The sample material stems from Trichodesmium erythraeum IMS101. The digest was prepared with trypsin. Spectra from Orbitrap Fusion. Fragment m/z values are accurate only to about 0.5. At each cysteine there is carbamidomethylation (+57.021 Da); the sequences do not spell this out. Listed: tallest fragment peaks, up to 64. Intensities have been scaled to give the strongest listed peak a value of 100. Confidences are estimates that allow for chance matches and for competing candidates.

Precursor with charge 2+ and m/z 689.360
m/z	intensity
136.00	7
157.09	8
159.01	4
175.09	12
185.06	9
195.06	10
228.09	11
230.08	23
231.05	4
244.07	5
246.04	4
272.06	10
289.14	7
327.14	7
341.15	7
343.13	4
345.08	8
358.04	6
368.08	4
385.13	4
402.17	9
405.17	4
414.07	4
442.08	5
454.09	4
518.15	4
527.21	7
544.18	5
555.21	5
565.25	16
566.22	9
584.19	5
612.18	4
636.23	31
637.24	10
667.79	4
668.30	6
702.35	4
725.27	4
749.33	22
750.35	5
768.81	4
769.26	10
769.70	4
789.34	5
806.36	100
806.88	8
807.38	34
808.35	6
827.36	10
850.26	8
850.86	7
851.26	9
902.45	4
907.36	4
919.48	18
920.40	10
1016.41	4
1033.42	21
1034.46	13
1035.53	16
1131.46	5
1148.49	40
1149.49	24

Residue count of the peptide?
Residues: 12.

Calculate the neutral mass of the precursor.
The calculation (m/z − 1.00728) × 2 returns 1376.705 Da.

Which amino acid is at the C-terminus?
Arginine, written R.

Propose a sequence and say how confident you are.
TQDNLGLAYINR (prob. 0.99)

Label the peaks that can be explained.
| m/z | ion |
|---|---|
| 175.09 | y1 |
| 289.14 | y2 |
| 402.17 | y3 |
| 565.25 | y4 |
| 636.23 | y5 |
| 749.33 | y6 |
| 806.36 | y7 |
| 919.48 | y8 |
| 1033.42 | y9 |
| 1148.49 | y10 |
| 230.08 | b2 |
| 345.08 | b3 |
| 157.09 | y1-H2O |
| 272.06 | y2-NH3 |
| 385.13 | y3-NH3 |
| 789.34 | y7-NH3 |
| 902.45 | y8-NH3 |
| 1016.41 | y9-NH3 |
| 1131.46 | y10-NH3 |
| 327.14 | b3-H2O |
| 442.08 | b4-NH3 |
| 555.21 | b5-NH3 |
| 612.18 | b6-NH3 |
| 725.27 | b7-NH3 |
| 544.18 | a5 |
| 136.00 | imm. Y |
| 637.24 | y5 M+1 |
| 750.35 | y6 M+1 |
| 920.40 | y8 M+1 |
| 1034.46 | y9 M+1 |
| 1149.49 | y10 M+1 |

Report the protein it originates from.
TPR repeat (Tery_2481, Q111Y5), residues 614 to 625.

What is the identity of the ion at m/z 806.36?
The peak at m/z 806.36 is y7: the last 7 residues (GLAYINR), charge 1+.

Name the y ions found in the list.
y1, y2, y3, y4, y5, y6, y7, y8, y9 and y10.